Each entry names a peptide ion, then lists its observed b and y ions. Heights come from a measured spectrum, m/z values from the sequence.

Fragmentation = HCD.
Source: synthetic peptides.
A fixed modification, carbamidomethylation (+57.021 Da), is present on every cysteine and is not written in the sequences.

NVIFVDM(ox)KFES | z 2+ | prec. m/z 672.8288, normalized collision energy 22
214.1186 Th / 100 b2, 235.0925 Th / 8 y2, 327.2027 Th / 67 b3, 474.2711 Th / 19 b4, 482.2520 Th / 7 b8^2, 555.7863 Th / 6 b9^2, 566.2732 Th / 22 y9^2, 573.3395 Th / 15 b5,
620.3076 Th / 33 b10^2, 657.2913 Th / 6 y5, 772.3182 Th / 17 y6, 871.3866 Th / 25 y7, 963.4968 Th / 7 b8, 1018.4550 Th / 53 y8, 1110.5652 Th / 11 b9, 1131.5391 Th / 34 y9

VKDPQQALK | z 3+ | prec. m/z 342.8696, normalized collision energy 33
147.1128 Th / 100 y1, 228.1707 Th / 22 b2, 260.1969 Th / 26 y2, 284.6581 Th / 7 b5^2, 331.2340 Th / 24 y3, 342.7056 Th / 10 y6^2, 343.1976 Th / 52 b3, 459.2926 Th / 17 y4,
568.3090 Th / 4 b5, 587.3511 Th / 5 y5, 684.4039 Th / 33 y6, 799.4308 Th / 6 y7

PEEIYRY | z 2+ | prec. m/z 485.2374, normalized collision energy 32
182.0812 Th / 51 y1, 227.1026 Th / 28 b2, 338.1823 Th / 9 y2, 356.1452 Th / 15 b3, 394.7005 Th / 4 b6^2, 469.2293 Th / 3 b4, 501.2456 Th / 20 y3, 614.3297 Th / 26 y4,
743.3723 Th / 81 y5, 788.3937 Th / 1 b6, 872.4149 Th / 100 y6

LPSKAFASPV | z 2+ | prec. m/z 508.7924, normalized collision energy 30
118.0863 Th / 6 y1, 211.1441 Th / 6 b2, 215.1390 Th / 100 y2, 302.1711 Th / 8 y3, 401.7265 Th / 3 b8^2, 450.2529 Th / 3 b9^2, 452.2504 Th / 29 y9^2, 497.3082 Th / 2 b5,
644.3766 Th / 4 b6, 715.4138 Th / 7 b7, 719.4086 Th / 1 y7, 802.4457 Th / 33 b8, 806.4407 Th / 8 y8, 903.4935 Th / 9 y9

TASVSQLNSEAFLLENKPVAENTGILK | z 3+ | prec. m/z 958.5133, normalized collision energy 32
147.1128 Th / 6 y1, 173.0921 Th / 58 b2, 260.1241 Th / 55 b3, 260.1969 Th / 20 y2, 359.1925 Th / 6 b4, 430.3024 Th / 11 y4, 446.2245 Th / 4 b5, 531.3501 Th / 8 y5,
645.3930 Th / 11 y6, 687.3672 Th / 5 b7, 706.8908 Th / 5 y13^2, 763.4329 Th / 10 y14^2, 774.4356 Th / 12 y7, 819.9749 Th / 7 y15^2, 845.4727 Th / 21 y8, 888.4421 Th / 4 b9,
893.5091 Th / 22 y16^2, 929.0276 Th / 15 y17^2, 944.5411 Th / 4 y9, 993.5490 Th / 8 y18^2, 1017.4847 Th / 4 b10, 1037.0649 Th / 21 y19^2, 1041.5939 Th / 100 y10, 1094.0864 Th / 38 y20^2,
1150.6284 Th / 38 y21^2, 1169.6888 Th / 14 y11, 1214.6577 Th / 28 y22^2, 1258.1737 Th / 42 y23^2, 1283.7318 Th / 20 y12, 1307.7080 Th / 6 y24^2, 1412.7744 Th / 24 y13, 1525.8584 Th / 20 y14,
1638.9425 Th / 16 y15, 1786.0109 Th / 9 y16, 1857.0480 Th / 6 y17

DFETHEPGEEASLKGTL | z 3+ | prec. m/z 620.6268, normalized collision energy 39
132.1019 Th / 48 y1, 233.1496 Th / 10 y2, 263.1026 Th / 42 b2, 392.1452 Th / 12 b3, 418.2660 Th / 100 y4, 493.1929 Th / 7 b4, 531.3501 Th / 34 y5, 618.3821 Th / 40 y6,
630.2518 Th / 37 b5, 684.3437 Th / 5 y13^2, 689.4192 Th / 27 y7, 759.2944 Th / 85 b6, 818.4618 Th / 7 y8, 913.3687 Th / 14 b8, 1042.4113 Th / 12 b9, 1101.5786 Th / 6 y11

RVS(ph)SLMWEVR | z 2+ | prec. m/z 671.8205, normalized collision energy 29
175.1190 Th / 30 y1, 256.1768 Th / 18 b2, 274.1874 Th / 100 y2, 403.2299 Th / 7 y3, 423.1752 Th / 6 b3, 589.3093 Th / 12 y4, 720.3497 Th / 15 y5, 754.3317 Th / 11 b6,
833.4338 Th / 10 y6, 920.4658 Th / 38 y7, 940.4111 Th / 8 b7, 1069.4536 Th / 27 b8, 1087.4642 Th / 9 y8, 1168.5221 Th / 7 b9